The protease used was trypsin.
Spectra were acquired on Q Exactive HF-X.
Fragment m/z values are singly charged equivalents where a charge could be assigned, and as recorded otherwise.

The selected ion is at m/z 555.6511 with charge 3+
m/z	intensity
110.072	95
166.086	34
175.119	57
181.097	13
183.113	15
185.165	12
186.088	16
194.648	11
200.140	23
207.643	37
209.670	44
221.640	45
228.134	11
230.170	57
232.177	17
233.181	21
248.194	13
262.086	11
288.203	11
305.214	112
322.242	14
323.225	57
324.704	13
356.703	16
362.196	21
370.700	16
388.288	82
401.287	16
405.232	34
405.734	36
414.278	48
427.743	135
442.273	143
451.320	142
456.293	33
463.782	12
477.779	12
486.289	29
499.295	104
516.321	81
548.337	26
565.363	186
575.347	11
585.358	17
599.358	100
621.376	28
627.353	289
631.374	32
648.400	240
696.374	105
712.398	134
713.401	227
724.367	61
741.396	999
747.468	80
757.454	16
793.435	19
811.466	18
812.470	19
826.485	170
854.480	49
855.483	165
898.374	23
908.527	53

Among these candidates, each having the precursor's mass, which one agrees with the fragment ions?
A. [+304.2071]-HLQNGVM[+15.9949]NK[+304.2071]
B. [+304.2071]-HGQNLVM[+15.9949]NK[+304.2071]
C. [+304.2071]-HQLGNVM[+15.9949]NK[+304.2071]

B. The matched b and y ions number 9 for A, 12 for B and 9 for C.

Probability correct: 99%
Annotated peaks:
110.072,imm H
186.088,GQ internal
200.140,NL-CO internal
221.640,b1++
228.134,NL internal
262.086,M[+15.9949]N internal
305.214,cleaved tag
324.704,y3-CH4SO++
356.703,y3++
362.196,b4-H2O++
414.278,a1
427.743,b5++
442.273,b1
451.320,y1
499.295,b2
548.337,y2-NH3
565.363,y2
599.358,a3
627.353,b3
648.400,y3-CH4SO
712.398,y3
713.401,a4
724.367,b4-NH3
741.396,b4
747.468,y4-CH4SO
811.466,y4
826.485,a5
854.480,b5